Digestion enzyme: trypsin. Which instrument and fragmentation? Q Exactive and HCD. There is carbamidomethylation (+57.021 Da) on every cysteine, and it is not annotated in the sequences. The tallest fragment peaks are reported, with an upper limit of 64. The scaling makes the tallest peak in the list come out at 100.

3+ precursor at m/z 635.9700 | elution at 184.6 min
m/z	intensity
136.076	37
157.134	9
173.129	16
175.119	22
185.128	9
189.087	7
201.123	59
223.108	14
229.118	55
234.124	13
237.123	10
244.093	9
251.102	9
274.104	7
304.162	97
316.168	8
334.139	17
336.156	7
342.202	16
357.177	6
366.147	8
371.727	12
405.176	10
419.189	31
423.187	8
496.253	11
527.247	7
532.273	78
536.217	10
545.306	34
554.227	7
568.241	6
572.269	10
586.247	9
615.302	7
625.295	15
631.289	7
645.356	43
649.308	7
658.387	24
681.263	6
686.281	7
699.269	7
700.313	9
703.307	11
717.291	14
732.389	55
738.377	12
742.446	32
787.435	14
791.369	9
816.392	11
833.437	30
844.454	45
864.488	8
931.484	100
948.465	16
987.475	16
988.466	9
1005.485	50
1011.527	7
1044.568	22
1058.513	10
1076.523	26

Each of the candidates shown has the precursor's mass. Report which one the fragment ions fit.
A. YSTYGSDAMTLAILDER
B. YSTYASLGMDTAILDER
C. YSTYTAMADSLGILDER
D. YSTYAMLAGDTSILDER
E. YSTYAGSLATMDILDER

Option D. Ion types: b and y; matched: 6 for A, 7 for B, 6 for C, 13 for D and 7 for E.

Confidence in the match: 98%
Identified fragments: imm. Y (136.076); LA-CO internal (157.134); SI-CO internal (173.129); y1 (175.119); LA internal (185.128); ST internal (189.087); SI internal (201.123); a2 (223.108); LD internal (229.118); AGD internal (244.093); b2 (251.102); GDT internal (274.104); y2 (304.162); AML internal (316.168); b3-H2O (334.139); TYA internal (336.156); ILD internal (342.202); LAGD internal (357.177); YAM internal (366.147); y3 (419.189); STYA internal (423.187); y4 (532.273); b5-H2O (568.241); b5 (586.247); y5 (645.356); b6 (717.291); y6 (732.389); y7 (833.437); y8 (948.465); y9-H2O (987.475); y9-NH3 (988.466); y9 (1005.485); y10-H2O (1058.513); y10 (1076.523)